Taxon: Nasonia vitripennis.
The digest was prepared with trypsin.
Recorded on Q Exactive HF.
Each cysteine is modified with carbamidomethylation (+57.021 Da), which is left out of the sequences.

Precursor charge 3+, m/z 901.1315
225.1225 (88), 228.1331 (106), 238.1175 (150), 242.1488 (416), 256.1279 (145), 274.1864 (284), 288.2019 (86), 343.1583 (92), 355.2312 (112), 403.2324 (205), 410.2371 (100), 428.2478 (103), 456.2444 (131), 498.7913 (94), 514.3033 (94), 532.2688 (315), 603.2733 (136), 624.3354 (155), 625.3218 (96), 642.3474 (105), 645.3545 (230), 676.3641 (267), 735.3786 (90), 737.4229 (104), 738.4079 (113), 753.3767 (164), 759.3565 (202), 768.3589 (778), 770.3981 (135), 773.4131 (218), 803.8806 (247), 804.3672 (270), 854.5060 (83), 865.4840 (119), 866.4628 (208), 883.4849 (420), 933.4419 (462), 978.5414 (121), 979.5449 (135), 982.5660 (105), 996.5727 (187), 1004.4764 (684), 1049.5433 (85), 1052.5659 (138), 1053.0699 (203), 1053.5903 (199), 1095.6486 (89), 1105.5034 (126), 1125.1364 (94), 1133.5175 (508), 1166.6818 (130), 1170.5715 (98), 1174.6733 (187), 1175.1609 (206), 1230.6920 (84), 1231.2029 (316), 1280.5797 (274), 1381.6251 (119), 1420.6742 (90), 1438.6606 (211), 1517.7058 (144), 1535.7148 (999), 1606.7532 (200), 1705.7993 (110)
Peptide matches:
* LQSVLDNLIVAPGTFEACQLEEVR | very high
Mods: only the fixed ones
Chemical formula: C118H193N31O39S
Calculated mass: 2700.3793 Da
Error: -2.4 ppm
Bond coverage: 18 of 23
Protein: DZF domain-containing protein (100123746, A0A7M7G9T6)
Residues: 84-107
Protein's organism: Nasonia vitripennis
Precursor neutral mass: 2700.373 Da
Order not fixed by the main ion series: L1-Q2, S3-V4, L5-N7, V23-R24
Fragment assignments: 225.1225 = b(2)-NH3, 228.1331 = int(NL), 238.1175 = int(PGT-H2O), 242.1488 = b(2), 256.1279 = int(PGT), 274.1864 = y(2), 343.1583 = int(LDN), 403.2324 = y(3), 410.2371 = b(4)-H2O, 428.2478 = b(4), 456.2444 = int(LDNL), 532.2688 = y(4), 603.2733 = int(PGTFEA), 645.3545 = y(5), 753.3767 = b(7)-NH3, 759.3565 = y(13)-H2O(2+), 768.3589 = y(13)(2+), 770.3981 = b(7), 773.4131 = y(6), 803.8806 = y(14)(2+), 865.4840 = b(8)-H2O, 866.4628 = b(8)-NH3, 883.4849 = b(8), 933.4419 = y(7), 979.5449 = b(9)-NH3, 996.5727 = b(9), 1004.4764 = y(8), 1095.6486 = b(10), 1133.5175 = y(9), 1166.6818 = b(11), 1280.5797 = y(10), 1381.6251 = y(11), 1420.6742 = y(12)-H2O, 1438.6606 = y(12), 1517.7058 = y(13)-H2O, 1535.7148 = y(13), 1606.7532 = y(14), 1705.7993 = y(15)